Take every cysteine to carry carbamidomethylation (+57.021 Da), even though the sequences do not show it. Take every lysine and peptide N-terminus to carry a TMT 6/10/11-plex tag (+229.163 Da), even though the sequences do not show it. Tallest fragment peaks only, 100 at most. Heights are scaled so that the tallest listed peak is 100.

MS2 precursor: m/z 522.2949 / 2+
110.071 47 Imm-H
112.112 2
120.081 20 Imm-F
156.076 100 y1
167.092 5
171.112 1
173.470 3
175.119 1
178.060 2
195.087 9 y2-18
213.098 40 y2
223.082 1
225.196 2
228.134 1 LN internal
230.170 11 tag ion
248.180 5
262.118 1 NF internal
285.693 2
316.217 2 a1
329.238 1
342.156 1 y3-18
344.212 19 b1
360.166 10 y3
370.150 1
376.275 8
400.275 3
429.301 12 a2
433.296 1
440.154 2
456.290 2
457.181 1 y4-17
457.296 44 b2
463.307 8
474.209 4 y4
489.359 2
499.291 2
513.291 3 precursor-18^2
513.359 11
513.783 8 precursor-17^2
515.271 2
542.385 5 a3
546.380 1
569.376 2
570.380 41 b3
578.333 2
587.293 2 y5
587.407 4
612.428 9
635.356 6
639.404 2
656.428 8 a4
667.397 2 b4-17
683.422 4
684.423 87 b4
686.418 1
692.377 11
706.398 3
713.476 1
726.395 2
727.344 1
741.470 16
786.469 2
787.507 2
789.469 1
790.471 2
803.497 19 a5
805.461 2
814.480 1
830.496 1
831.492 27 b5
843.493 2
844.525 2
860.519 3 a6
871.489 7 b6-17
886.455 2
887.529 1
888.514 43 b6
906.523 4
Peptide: NLLNFGH (99%)
Backbone bonds with an ion: 6 of 6 | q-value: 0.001 | Source protein: Pentafunctional AROM polypeptide (CTHT_0008860, G0S061) | Organism: Chaetomium thermophilum | Precursor neutral mass: 1042.575 Da | Cleavage: one end was not made by the enzyme | Order not shown by the fragments: none

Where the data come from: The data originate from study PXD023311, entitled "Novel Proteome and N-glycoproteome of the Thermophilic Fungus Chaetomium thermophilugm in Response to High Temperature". Organism of origin: Thermochaetoides thermophila. Sample details: strain: CGMCC 3.17990; material: mycelium; medium: CCM medium; time: 3 days growth; temperature: 30, 50 and 55 °C mixed in one TMT set; fraction: 2. Protein cleavage by trypsin. Measured on Q Exactive Plus (HCD).